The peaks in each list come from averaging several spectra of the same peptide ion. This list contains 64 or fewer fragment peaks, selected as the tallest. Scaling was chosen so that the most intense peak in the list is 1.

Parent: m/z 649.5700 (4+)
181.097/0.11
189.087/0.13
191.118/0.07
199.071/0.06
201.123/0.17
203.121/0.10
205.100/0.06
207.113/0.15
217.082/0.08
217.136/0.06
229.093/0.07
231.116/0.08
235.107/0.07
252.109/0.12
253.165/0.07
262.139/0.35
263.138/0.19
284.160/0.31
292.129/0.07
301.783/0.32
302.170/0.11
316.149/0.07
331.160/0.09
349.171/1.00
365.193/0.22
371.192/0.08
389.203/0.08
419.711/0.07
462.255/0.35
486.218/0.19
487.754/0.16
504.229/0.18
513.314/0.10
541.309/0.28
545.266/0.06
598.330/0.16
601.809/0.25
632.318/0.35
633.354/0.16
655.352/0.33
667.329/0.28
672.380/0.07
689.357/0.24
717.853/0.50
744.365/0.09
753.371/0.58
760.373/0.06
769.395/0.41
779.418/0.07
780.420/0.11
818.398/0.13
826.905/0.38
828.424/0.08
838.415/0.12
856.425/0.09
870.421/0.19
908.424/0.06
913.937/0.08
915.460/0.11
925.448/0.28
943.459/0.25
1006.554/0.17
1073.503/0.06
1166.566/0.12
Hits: {"LRDGVGGNSSFATMIDREPTQTSR": 0.99}
Elemental formula: C106H175N35O39S | Calculated monoisotopic mass: 2594.2507 Da | Explained intensity: 51% | Cleavages seen: 14 of 23 | Protein match: Prophage repressor CohE (cohE, P75974) | Species: Escherichia coli
Ion assignments: 189.09 (int. TS), 207.11 (int. SF-CO), 229.09 (int. GGN), 235.11 (int. SF), 253.17 (b2-NH3), 331.16 (int. TQT), 419.71 (b9-H2O^2), 487.75 (y8^2), 513.31 (a5), 541.31 (b5), 545.27 (y9^2), 598.33 (b6), 601.81 (y10^2), 655.35 (b7), 667.33 (y11^2), 689.36 (y6), 717.85 (y12^2), 744.37 (y13-H2O^2), 753.37 (y13^2), 769.40 (b8), 818.40 (y7), 826.91 (y14^2), 828.42 (a9), 838.42 (b9-H2O), 856.43 (b9), 870.42 (y15^2), 913.94 (y16^2), 915.46 (a10), 925.45 (b10-H2O), 943.46 (b10), 1073.50 (b11-NH3)

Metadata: Material from Escherichia coli was analysed. The method of fragmentation was HCD.